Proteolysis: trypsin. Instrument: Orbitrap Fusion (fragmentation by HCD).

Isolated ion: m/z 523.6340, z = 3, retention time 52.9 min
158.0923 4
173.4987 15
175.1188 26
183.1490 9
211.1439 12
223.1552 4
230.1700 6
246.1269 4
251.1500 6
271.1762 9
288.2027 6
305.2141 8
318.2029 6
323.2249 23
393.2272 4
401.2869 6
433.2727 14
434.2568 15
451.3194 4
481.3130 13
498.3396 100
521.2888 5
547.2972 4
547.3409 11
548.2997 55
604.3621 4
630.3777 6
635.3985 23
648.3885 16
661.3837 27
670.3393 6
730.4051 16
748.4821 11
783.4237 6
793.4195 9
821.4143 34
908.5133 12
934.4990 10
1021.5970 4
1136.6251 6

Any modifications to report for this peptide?
Yes, specifically a TMTpro tag on the N-terminus and carbamidomethylation on C4.

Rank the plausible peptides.
  [TMTpro]-QDLC[Carbamidomethyl]LHPLIR | high, 99%

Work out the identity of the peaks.
175.12 -> y1 +R, 288.20 -> y2 +I, 401.29 -> y3 +L, 498.34 -> y4 +P, 635.40 -> y5 +H, 318.20 -> y5(2+), 748.48 -> y6 +L, 908.51 -> y7 +C[Carbamidomethyl], 1021.60 -> y8 +L, 1136.63 -> y9 +D, 433.27 -> b1 +[TMTpro]-Q, 548.30 -> b2 +D, 661.38 -> b3 +L, 821.41 -> b4 +C[Carbamidomethyl], 934.50 -> b5 +L, 158.09 -> y1-17, 271.18 -> y2-17, 481.31 -> y4-17, 793.42 -> a4, 183.15 -> internal PL-28, 211.14 -> internal PL, 223.16 -> internal LH-28, 251.15 -> internal LH, 305.21 -> tag ion

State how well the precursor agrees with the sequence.
The calculated m/z is 523.6349, so the error is -1.8 ppm.

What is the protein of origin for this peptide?
Fucose kinase (Fcsk, A0ABK0LNN2), residues 615 to 624.

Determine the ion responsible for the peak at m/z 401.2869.
Identity of m/z 401.2869: y3 - the last 3 residues (LIR), charge 1+.

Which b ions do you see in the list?
b1, b2, b3, b4 and b5.